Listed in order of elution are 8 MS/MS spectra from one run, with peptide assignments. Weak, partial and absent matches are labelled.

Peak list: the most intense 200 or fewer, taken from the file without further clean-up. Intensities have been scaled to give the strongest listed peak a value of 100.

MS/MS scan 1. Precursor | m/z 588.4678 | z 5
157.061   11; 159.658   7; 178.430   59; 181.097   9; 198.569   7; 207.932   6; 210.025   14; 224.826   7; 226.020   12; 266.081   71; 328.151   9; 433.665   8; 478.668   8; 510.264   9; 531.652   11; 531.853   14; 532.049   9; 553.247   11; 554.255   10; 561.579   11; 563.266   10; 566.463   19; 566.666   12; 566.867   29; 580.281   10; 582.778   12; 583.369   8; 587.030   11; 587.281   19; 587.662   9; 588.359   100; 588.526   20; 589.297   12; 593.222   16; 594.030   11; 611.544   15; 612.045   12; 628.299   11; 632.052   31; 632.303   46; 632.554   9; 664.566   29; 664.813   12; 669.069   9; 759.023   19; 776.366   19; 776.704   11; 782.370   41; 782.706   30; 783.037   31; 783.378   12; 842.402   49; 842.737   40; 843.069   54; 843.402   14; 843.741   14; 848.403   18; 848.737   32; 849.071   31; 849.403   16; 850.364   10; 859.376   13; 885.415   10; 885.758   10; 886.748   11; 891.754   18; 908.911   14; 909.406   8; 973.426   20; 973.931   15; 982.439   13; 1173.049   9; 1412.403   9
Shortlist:
* SHRSYSC[+57.0215]QVTHEGSTVEKTVAPTEC[+57.0215]S selected as M+1 (very likely)
Modified residues: carbamidomethylation on C7 and carbamidomethylation on C25; Monoisotopic mass: 2936.3029 Da; Neutral mass: 2937.303 Da (M+1 peak)
Peak labels:
y2: 266.08
y5: 593.22
b9(2+): 553.25
b15(2+): 859.38
b16(2+): 908.91
b17(2+): 973.43
b21(2+): 1173.05
b21(3+): 782.37
b23(3+): 848.40
b15-H2O(2+): 850.36
PTE internal: 328.15
b21(3+) isotope: 782.71
b21(3+) 2nd isotope: 783.04
b21(3+) 3rd isotope: 783.38
b23(3+) isotope: 848.74
b23(3+) 2nd isotope: 849.07
b23(3+) 3rd isotope: 849.40
b16(2+) isotope: 909.41
b17(2+) isotope: 973.93

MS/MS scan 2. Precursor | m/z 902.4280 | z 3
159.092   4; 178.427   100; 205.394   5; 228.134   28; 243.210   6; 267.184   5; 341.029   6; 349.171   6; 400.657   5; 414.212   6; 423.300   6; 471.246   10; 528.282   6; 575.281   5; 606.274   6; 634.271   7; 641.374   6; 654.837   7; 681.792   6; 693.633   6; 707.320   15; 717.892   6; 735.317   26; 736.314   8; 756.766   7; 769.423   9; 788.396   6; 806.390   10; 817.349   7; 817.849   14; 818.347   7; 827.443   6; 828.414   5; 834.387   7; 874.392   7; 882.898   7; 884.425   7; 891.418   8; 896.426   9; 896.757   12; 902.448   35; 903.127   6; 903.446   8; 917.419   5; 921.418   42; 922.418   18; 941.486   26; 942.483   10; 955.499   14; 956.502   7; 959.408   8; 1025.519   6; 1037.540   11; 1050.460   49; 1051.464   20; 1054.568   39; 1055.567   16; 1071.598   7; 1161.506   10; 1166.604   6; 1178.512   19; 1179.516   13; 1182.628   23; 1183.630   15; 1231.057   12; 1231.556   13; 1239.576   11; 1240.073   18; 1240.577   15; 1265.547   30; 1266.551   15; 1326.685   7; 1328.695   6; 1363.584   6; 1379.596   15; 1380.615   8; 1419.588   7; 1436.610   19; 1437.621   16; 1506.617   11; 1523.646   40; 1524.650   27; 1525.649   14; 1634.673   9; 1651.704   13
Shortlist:
* VQWKVDNALQSGNSQES[+27.9949]VTEQDSK (toss-up)
* VQWKVDNALQSGNSQESVT[+27.9949]EQDSK (long shot)
The doubt is over which residue is modified.
Neutral mass: 2704.262 Da
Peak labels (top candidate):
y3: 349.17
y5: 606.27
y6: 707.32
y7: 806.39
y8: 921.42
y9: 1050.46
y10: 1178.51
y11: 1265.55
y12: 1379.60
y13: 1436.61
y14: 1523.65
y15: 1651.70
y16(2+): 882.90
y22(2+): 1239.58
b2: 228.13
b3: 414.21
b5: 641.37
b8: 941.49
b8(2+): 471.25
b9: 1054.57
b10: 1182.63
b12: 1326.69
b15(2+): 828.41
y12-NH3(2+): 681.79
y13-NH3: 1419.59
y14-NH3: 1506.62
y15-NH3: 1634.67
y15-H2O(2+): 817.35
y15-NH3(2+): 817.85
y16-NH3(2+): 874.39
y22-NH3(2+): 1231.06
b9-NH3: 1037.54
b12-H2O(2+): 654.84
b16-NH3(2+): 884.43
parent-H2O(3+): 896.43
immonium W: 159.09
y15-NH3(2+) isotope: 818.35
parent-H2O(3+) isotope: 896.76
y8 isotope: 922.42
b8 isotope: 942.48
y9 isotope: 1051.46
b9 isotope: 1055.57
y10 isotope: 1179.52
b10 isotope: 1183.63
y22-NH3(2+) isotope: 1231.56
y22(2+) isotope: 1240.07
y22(2+) 2nd isotope: 1240.58
y11 isotope: 1266.55
y13 isotope: 1437.62
y14 isotope: 1524.65
y14 2nd isotope: 1525.65

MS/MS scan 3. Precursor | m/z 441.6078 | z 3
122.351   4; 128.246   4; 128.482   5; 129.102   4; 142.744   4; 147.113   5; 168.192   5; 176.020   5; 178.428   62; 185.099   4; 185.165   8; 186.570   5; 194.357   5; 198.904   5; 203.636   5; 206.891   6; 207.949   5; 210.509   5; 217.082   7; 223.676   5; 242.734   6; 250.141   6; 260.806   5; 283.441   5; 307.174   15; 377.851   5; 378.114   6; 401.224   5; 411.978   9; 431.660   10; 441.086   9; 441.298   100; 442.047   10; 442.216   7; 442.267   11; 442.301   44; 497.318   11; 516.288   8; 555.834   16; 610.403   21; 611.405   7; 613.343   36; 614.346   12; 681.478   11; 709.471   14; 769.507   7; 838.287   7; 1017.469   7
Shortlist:
* NIRIIVPLNNR selected as M+1 (very likely)
Modified residues: none; Monoisotopic mass: 1320.7990 Da; Neutral mass: 1321.802 Da (M+1 peak)
Peak labels:
y4: 516.29
y5: 613.34
y5(2+): 307.17
b4: 497.32
b5: 610.40
b6: 709.47
a6: 681.48
b5 isotope: 611.41
y5 isotope: 614.35

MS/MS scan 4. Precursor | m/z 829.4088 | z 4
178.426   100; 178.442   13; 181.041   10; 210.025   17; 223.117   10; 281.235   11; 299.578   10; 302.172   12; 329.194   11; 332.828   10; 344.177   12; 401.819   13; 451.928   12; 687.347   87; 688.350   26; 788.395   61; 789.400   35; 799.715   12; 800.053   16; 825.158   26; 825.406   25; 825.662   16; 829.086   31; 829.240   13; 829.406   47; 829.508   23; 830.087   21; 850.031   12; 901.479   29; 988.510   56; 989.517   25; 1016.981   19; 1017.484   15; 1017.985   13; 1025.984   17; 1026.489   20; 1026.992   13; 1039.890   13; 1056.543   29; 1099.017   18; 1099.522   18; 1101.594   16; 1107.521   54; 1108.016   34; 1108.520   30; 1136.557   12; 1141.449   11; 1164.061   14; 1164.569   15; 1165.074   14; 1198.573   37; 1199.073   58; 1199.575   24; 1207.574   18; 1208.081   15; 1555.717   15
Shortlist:
* AGVETTTPS[+27.9949]KQSNNKYAASSYLSLTPEQWK (long shot)
* AGVETTTPSKQS[+27.9949]NNKYAASSYLSLTPEQWK (long shot)
* AGVETTTPSKQSNNKYAAS[+27.9949]SYLSLTPEQWK (long shot)
* AGVETTTPSKQSNNKYAASS[+27.9949]YLSLTPEQWK (long shot)
The doubt is over which residue is modified.
Neutral mass: 3313.606 Da
Peak labels (top candidate):
y5: 687.35
y5(2+): 344.18
y6: 788.40
y7: 901.48
y8: 988.51
y9: 1101.59
b20(2+): 1025.98
b21(2+): 1107.52
b22(2+): 1164.06
b23(2+): 1207.57
b20-H2O(2+): 1016.98
b21-NH3(2+): 1099.02
parent-NH3(4+): 825.16
parent(4+): 829.41
SLT internal: 302.17
y5 isotope: 688.35
y6 isotope: 789.40
parent-NH3(4+) isotope: 825.41
parent-NH3(4+) 2nd isotope: 825.66
y8 isotope: 989.52
b20-H2O(2+) isotope: 1017.48
b20-H2O(2+) 2nd isotope: 1017.99
b20(2+) isotope: 1026.49
b20(2+) 2nd isotope: 1026.99
b21-NH3(2+) isotope: 1099.52
b21(2+) isotope: 1108.02
b21(2+) 2nd isotope: 1108.52
b22(2+) isotope: 1164.57
b22(2+) 2nd isotope: 1165.07
b23(2+) isotope: 1208.08

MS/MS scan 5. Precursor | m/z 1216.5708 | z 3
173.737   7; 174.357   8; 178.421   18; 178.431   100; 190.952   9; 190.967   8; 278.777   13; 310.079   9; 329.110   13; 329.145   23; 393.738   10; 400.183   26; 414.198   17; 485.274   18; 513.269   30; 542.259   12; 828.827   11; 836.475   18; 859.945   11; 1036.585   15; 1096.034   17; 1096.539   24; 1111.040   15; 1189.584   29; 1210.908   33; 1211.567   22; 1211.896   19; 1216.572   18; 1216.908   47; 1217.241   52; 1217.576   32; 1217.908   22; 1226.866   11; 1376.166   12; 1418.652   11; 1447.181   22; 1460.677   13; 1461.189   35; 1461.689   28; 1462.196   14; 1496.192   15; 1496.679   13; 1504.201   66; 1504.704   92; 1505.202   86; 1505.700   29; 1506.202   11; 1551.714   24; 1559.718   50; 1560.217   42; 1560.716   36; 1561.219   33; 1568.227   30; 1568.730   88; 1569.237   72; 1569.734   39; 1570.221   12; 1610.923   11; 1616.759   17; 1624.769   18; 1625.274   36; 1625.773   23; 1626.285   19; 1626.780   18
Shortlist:
* VDNALQSGNS[+27.9949]QESVTEQDSKDSTYSLSSTLTLSK (long shot)
* VDNALQSGNSQES[+27.9949]VTEQDSKDSTYSLSSTLTLSK (long shot)
The doubt is over which residue is modified.
Neutral mass: 3646.691 Da
Peak labels (top candidate):
y8: 836.48
y10: 1036.59
y20(2+): 1096.03
y27(2+): 1460.68
y28(2+): 1504.20
y29(2+): 1568.23
y30(2+): 1624.77
b3: 329.15
b4: 400.18
b5: 513.27
y29-NH3(2+): 1559.72
a5: 485.27
parent-NH3(3+): 1210.91
parent(3+): 1216.57
DNAL internal: 414.20
y20(2+) isotope: 1096.54
parent(3+) isotope: 1216.91
parent(3+) 2nd isotope: 1217.24
parent(3+) 3rd isotope: 1217.58
y27(2+) isotope: 1461.19
y27(2+) 2nd isotope: 1461.69
y27(2+) 3rd isotope: 1462.20
y28(2+) isotope: 1504.70
y28(2+) 2nd isotope: 1505.20
y28(2+) 3rd isotope: 1505.70
y29-NH3(2+) isotope: 1560.22
y29-NH3(2+) 2nd isotope: 1560.72
y29-NH3(2+) 3rd isotope: 1561.22
y29(2+) isotope: 1568.73
y29(2+) 2nd isotope: 1569.24
y29(2+) 3rd isotope: 1569.73
y30(2+) isotope: 1625.27
y30(2+) 2nd isotope: 1625.77
y30(2+) 3rd isotope: 1626.29

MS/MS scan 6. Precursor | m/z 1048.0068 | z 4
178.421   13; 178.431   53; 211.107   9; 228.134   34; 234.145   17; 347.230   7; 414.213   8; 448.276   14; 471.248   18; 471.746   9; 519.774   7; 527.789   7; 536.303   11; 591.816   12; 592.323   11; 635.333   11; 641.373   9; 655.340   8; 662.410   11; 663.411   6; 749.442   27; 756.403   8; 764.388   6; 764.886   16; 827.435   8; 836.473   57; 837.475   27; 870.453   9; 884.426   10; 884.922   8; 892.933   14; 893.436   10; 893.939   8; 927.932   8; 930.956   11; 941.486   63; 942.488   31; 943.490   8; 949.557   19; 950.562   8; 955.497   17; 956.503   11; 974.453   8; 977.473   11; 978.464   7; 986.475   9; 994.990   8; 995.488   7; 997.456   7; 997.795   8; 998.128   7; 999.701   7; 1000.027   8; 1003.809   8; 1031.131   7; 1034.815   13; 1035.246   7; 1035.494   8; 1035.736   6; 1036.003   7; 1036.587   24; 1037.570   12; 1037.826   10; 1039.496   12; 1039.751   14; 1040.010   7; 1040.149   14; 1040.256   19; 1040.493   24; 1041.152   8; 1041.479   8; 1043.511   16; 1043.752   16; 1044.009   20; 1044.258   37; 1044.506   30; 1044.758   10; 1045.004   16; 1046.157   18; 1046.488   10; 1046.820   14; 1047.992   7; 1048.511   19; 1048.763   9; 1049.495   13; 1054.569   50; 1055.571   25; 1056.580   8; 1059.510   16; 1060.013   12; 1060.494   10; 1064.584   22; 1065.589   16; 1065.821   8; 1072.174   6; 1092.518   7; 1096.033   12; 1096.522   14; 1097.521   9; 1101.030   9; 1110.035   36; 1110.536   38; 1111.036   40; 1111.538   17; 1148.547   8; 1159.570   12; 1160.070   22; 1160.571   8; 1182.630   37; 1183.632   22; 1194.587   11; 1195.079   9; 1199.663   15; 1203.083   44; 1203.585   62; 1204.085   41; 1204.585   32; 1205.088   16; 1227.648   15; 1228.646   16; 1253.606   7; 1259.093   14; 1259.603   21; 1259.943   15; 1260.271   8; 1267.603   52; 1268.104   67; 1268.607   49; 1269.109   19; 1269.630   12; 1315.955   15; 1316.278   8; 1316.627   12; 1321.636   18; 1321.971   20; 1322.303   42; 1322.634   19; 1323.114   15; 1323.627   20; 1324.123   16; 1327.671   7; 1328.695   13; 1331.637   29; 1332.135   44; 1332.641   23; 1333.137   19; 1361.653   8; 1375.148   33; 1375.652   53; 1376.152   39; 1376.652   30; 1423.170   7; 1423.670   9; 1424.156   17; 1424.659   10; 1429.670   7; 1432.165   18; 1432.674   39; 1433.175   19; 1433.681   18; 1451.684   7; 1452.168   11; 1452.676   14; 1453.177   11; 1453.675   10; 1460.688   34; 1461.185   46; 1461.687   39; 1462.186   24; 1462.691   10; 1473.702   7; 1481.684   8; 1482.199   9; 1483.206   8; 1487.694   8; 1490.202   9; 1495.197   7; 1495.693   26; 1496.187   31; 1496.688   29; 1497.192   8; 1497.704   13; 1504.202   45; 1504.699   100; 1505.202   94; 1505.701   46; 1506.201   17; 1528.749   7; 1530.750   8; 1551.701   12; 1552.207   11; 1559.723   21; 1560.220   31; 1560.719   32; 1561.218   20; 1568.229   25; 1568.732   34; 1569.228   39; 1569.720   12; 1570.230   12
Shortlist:
* VQWKVDNALQSGNSQESVTEQDSKDSTYS[+27.9949]LSSTLTLSK (likely)
* VQWKVDNALQSGNSQESVTEQDSKDST[+27.9949]YSLSSTLTLSK (long shot)
The doubt is over which residue is modified.
Neutral mass: 4187.998 Da
Peak labels (top candidate):
y2: 234.15
y3: 347.23
y4: 448.28
y6: 662.41
y7: 749.44
y8: 836.47
y9: 949.56
y10: 1064.58
y11: 1227.65
y12: 1328.70
y14: 1530.75
y17(2+): 930.96
y18(2+): 994.99
y19(2+): 1059.51
y20(2+): 1110.04
y21(2+): 1159.57
y22(2+): 1203.08
y23(2+): 1267.60
y24(2+): 1331.64
y25(2+): 1375.15
y26(2+): 1432.17
y27(2+): 1460.69
y28(2+): 1504.20
y29(2+): 1568.23
b2: 228.13
b3: 414.21
b5: 641.37
b6: 756.40
b7: 870.45
b8: 941.49
b8(2+): 471.25
b9: 1054.57
b9(2+): 527.79
b10: 1182.63
b10(2+): 591.82
b11(2+): 635.33
b14(2+): 764.39
b16(2+): 892.93
b20(2+): 1101.03
b27(2+): 1481.68
y18-NH3(2+): 986.48
y23-NH3(2+): 1259.09
y24-NH3(2+): 1323.11
y26-H2O(2+): 1423.17
y27-H2O(2+): 1451.68
y27-NH3(2+): 1452.17
y28-H2O(2+): 1495.20
y28-NH3(2+): 1495.69
y29-NH3(2+): 1559.72
b2-NH3: 211.11
b16-NH3(2+): 884.43
b17-NH3(2+): 927.93
b18-NH3(2+): 977.47
b20-NH3(2+): 1092.52
parent-H2O(4+): 1043.51
parent-NH3(4+): 1043.75
b8(2+) isotope: 471.75
b10(2+) isotope: 592.32
y6 isotope: 663.41
y8 isotope: 837.48
b16-NH3(2+) isotope: 884.92
b16(2+) isotope: 893.44
b16(2+) 2nd isotope: 893.94
b8 isotope: 942.49
b8 2nd isotope: 943.49
y9 isotope: 950.56
y18(2+) isotope: 995.49
parent-NH3(4+) isotope: 1044.01
parent-NH3(4+) 2nd isotope: 1044.26
parent-NH3(4+) 3rd isotope: 1044.51
b9 isotope: 1055.57
b9 2nd isotope: 1056.58
y19(2+) isotope: 1060.01
y10 isotope: 1065.59
y20(2+) isotope: 1110.54
y20(2+) 2nd isotope: 1111.04
y20(2+) 3rd isotope: 1111.54
y21(2+) isotope: 1160.07
y21(2+) 2nd isotope: 1160.57
b10 isotope: 1183.63
y22(2+) isotope: 1203.59
y22(2+) 2nd isotope: 1204.09
y22(2+) 3rd isotope: 1204.59
y11 isotope: 1228.65
y23-NH3(2+) isotope: 1259.60
y23(2+) isotope: 1268.10
y23(2+) 2nd isotope: 1268.61
y23(2+) 3rd isotope: 1269.11
y24(2+) isotope: 1332.14
y24(2+) 2nd isotope: 1332.64
y24(2+) 3rd isotope: 1333.14
y25(2+) isotope: 1375.65
y25(2+) 2nd isotope: 1376.15
y25(2+) 3rd isotope: 1376.65
y26-H2O(2+) isotope: 1423.67
y26(2+) isotope: 1432.67
y26(2+) 2nd isotope: 1433.18
y26(2+) 3rd isotope: 1433.68
y27-NH3(2+) isotope: 1452.68
y27-NH3(2+) 2nd isotope: 1453.18
y27-NH3(2+) 3rd isotope: 1453.68
y27(2+) isotope: 1461.19
y27(2+) 2nd isotope: 1461.69
y27(2+) 3rd isotope: 1462.19
y28-NH3(2+) isotope: 1496.19
y28-NH3(2+) 2nd isotope: 1496.69
y28-NH3(2+) 3rd isotope: 1497.19
y28(2+) isotope: 1504.70
y28(2+) 2nd isotope: 1505.20
y28(2+) 3rd isotope: 1505.70
y29-NH3(2+) isotope: 1560.22
y29-NH3(2+) 2nd isotope: 1560.72
y29-NH3(2+) 3rd isotope: 1561.22
y29(2+) isotope: 1568.73
y29(2+) 2nd isotope: 1569.23
y29(2+) 3rd isotope: 1569.72

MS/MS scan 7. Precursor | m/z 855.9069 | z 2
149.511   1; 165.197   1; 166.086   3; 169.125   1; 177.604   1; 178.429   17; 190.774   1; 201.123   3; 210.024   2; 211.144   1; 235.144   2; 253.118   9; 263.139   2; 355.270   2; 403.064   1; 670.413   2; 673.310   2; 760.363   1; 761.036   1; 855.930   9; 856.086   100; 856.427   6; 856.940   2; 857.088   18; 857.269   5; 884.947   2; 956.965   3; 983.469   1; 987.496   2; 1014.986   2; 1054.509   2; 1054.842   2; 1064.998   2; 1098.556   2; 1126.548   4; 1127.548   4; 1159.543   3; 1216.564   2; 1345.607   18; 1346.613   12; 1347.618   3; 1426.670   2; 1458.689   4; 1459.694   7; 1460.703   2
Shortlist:
* KLISEVDSDGDGEISF (near certain)
Modified residues: none; Monoisotopic mass: 1709.7996 Da; Mass error: -0.2 ppm; Neutral mass: 1709.799 Da; Specificity: one end was not made by the enzyme
Peak labels:
y1: 166.09
y2: 253.12
b3: 355.27
b6: 670.41
b9: 987.50
b11: 1159.54
b12: 1216.56
b13: 1345.61
b13(2+): 673.31
b14: 1458.69
IS internal: 201.12
b13 isotope: 1346.61
b13 2nd isotope: 1347.62
b14 isotope: 1459.69
b14 2nd isotope: 1460.70

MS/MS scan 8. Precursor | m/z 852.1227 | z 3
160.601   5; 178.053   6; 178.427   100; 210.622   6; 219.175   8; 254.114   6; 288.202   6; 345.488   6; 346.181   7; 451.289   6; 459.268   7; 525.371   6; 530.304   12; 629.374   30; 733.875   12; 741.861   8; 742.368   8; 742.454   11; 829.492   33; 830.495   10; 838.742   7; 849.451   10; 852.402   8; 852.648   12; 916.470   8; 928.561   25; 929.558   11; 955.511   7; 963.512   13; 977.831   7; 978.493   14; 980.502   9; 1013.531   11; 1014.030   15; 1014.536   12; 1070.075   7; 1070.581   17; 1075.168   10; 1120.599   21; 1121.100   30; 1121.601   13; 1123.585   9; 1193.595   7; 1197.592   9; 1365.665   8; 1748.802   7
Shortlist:
* NSITLTNLTPGTEYVVSIVALNGR with a sodium ion in place of a proton (+21.982 Da); the site is not settled (toss-up)
Neutral mass: 2553.346 Da
Peak labels:
y3: 346.18
y4: 459.27
y5: 530.30
y6: 629.37
y7: 742.45
y8: 829.49
y9: 928.56
y16(2+): 849.45
y19(2+): 1013.53
y20(2+): 1070.08
y21(2+): 1120.60
y8 isotope: 830.50
y9 isotope: 929.56
y19(2+) isotope: 1014.03
y19(2+) 2nd isotope: 1014.54
y20(2+) isotope: 1070.58
y21(2+) isotope: 1121.10
y21(2+) 2nd isotope: 1121.60

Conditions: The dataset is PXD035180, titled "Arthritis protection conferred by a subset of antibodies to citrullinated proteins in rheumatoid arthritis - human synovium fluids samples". The biological material was derived from Homo sapiens. Conditions of this sample: material: synovial fluid, immunoprecipitated; clinical group: rheumatoid arthritis. Protease for the digest: trypsin. Recorded with HCD fragmentation (instrument: Orbitrap Fusion Lumos).